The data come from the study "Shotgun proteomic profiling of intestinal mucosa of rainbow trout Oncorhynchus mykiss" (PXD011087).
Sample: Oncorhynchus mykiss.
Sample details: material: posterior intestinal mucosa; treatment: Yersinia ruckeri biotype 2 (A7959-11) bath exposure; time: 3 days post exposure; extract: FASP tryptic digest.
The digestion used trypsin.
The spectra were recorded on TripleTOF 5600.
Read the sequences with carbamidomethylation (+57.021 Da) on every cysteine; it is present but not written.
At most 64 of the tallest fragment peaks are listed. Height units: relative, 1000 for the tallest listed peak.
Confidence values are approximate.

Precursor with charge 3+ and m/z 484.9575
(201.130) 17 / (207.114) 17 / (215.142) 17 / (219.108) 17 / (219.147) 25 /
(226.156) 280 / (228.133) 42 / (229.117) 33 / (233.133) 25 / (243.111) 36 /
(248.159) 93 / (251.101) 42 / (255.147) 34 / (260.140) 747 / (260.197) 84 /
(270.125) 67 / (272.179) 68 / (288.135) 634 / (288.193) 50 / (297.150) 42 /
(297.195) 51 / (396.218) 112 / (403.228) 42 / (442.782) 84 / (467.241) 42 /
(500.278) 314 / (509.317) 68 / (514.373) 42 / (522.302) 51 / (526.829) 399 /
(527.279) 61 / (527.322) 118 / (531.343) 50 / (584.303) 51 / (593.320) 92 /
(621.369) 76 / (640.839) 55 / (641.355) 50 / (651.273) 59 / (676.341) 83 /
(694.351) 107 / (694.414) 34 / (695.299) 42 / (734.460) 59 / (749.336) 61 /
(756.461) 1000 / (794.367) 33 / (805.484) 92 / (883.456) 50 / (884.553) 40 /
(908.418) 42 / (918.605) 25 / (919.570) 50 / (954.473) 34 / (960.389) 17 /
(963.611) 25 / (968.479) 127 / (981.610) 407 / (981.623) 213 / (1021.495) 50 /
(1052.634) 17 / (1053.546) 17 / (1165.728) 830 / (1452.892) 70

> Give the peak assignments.
  248.159 y2+
  531.343 y5+
  756.461 y7+
  884.553 y8+
  442.782 y8++
  981.610 y9+
  1052.634 y10+
  526.829 y10++
  1165.728 y11+
  288.135 b2+
  963.611 y9-H2O+
  270.125 b2-H2O+
  260.140 a2+
  226.156 int. PK
  522.302 int. PKPQA
  621.369 int. PKPQAV

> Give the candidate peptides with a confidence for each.
TWIAPKPQAVITK
Confidence in the match: 99%
Not ruled out: -

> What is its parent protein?
MHC class I heavy chain (Onmy-UBA, Q9GJB9), residues 148 to 160.

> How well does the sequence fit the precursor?
The calculated value is m/z 484.9573, and the resulting error is +0.4 ppm.

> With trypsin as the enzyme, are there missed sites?
None.

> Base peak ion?
The peak at m/z 756.461 is assigned to y7+, which represents the last 7 residues (PQAVITK), charge 1+.